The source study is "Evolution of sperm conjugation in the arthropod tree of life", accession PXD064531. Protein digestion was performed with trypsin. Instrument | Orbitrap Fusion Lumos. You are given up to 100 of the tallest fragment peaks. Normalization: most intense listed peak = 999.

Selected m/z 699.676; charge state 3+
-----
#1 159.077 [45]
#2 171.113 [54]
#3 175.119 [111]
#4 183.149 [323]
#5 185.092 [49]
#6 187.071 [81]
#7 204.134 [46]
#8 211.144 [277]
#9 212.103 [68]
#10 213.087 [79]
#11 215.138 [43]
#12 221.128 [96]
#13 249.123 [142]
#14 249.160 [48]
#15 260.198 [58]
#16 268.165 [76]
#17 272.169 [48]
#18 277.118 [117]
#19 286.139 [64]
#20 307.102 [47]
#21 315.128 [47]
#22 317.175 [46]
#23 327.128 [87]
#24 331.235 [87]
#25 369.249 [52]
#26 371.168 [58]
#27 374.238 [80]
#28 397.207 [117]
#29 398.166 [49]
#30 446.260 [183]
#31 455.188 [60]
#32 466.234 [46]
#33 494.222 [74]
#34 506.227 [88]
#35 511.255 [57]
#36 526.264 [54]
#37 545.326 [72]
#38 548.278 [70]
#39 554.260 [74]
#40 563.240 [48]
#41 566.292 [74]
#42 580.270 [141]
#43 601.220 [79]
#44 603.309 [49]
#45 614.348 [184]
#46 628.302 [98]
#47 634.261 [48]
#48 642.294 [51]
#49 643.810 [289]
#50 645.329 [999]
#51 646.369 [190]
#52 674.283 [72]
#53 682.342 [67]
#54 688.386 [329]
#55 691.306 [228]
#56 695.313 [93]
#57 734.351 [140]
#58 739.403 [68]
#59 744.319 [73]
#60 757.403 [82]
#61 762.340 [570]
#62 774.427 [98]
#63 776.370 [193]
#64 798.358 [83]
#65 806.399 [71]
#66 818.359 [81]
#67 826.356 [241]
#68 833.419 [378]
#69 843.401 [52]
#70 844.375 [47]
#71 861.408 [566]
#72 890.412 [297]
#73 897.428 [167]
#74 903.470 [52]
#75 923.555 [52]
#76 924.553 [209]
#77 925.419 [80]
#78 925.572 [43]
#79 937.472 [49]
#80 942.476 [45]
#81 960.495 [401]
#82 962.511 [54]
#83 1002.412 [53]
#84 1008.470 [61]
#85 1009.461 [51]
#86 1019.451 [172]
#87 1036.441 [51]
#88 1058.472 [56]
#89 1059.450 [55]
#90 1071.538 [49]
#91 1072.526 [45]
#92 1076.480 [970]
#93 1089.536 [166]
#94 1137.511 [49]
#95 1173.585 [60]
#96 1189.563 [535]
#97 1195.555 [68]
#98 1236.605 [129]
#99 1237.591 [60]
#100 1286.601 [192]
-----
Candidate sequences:
  KFDDGQAVFEGEQTVDALK, probability 99%
PTMs: none
Protein: protein disulfide-isomerase (g.27572, A0A1B6FNJ8)
Residues: 205-223
Precursor neutral mass: 2096.006 Da
Residues the ladder does not order: K1-D4, L18-K19
Matched peaks: y2 260.198, internal VDA 286.139, internal GEQ 315.128, y3 331.235, y4 446.260, b4 506.227, y5 545.326, b5 563.240, y6 646.369, b6-NH3 674.283, b6 691.306, b7-H2O 744.319, y7-NH3 757.403, b7 762.340, y7 774.427, b8-H2O 843.401, b8-NH3 844.375, b8 861.408, y8 903.470, y9-H2O 942.476, y9 960.495, b9 1008.470, y10-H2O 1071.538, y10-NH3 1072.526, y10 1089.536, b10 1137.511, y11 1236.605